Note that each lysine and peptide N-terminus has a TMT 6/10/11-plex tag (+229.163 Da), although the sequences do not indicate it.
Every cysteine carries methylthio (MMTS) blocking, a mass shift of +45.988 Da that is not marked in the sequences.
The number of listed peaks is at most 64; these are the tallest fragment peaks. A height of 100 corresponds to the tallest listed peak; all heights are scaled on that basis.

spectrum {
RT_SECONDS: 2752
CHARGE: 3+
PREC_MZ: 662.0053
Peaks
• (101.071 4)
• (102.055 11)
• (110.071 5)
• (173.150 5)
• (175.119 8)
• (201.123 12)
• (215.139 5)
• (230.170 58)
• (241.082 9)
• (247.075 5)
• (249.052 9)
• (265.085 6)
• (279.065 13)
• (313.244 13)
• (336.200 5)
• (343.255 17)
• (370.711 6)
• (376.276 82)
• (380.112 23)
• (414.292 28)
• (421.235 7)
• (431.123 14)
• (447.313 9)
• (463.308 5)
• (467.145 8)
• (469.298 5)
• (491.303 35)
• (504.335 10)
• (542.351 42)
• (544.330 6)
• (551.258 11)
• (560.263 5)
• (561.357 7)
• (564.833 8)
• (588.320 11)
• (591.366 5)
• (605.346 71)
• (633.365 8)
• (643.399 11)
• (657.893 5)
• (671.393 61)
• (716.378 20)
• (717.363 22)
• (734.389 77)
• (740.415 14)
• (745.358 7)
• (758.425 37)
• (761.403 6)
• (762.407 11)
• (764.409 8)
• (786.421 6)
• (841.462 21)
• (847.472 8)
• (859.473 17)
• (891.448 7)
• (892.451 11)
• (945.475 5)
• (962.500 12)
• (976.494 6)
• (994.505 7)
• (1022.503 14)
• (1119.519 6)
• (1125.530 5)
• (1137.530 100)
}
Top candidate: LAQESTM(diox)DIENDK
Reliability: 90%
PTMs: dioxidation on M7 | Formula: C76[13C]8H140N18[15N]2O32S | Bond coverage: 12 of 12 | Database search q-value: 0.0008 | Precursor neutral mass: 1982.994 Da | Stretches of unproven order: none
Annotated peaks: b8 (1137.530) | y1 (376.276) | y4 (734.389) | y3 (605.346) | b4 (671.393) | intact tag (230.170) | b3 (542.351) | b5 (758.425) | y2 (491.303) | b2 (414.292) | TM(diox)D internal (380.112) | y4-NH3 (717.363) | b6-H2O (841.462) | y4-H2O (716.378) | b1 (343.255) | b6 (859.473) | b7 (1022.503) | b5-H2O (740.415) | M(diox)D internal (279.065) | y6 (962.500) | a4 (643.399) | imm E (102.055) | y3-NH3 (588.320) | y5 (847.472) | STM(diox)D internal (467.145) | a7 (994.505) | TM(diox) internal (265.085) | b8-H2O (1119.519) | y6-NH3 (945.475) | TM(diox)-H2O internal (247.075) | y7 (1125.530) | imm Q (101.071)

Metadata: Sample from Mus musculus. Sample conditions: strain: C57BL/6J; material: quadriceps muscle; extract: TiO2 phosphopeptide enrichment (acetyl-lysine flow-through); sex: male; mixed groups: young, aged, aged + Corylin, pooled reference. The protein sample was treated with trypsin for digestion. MS used: Orbitrap Fusion Lumos.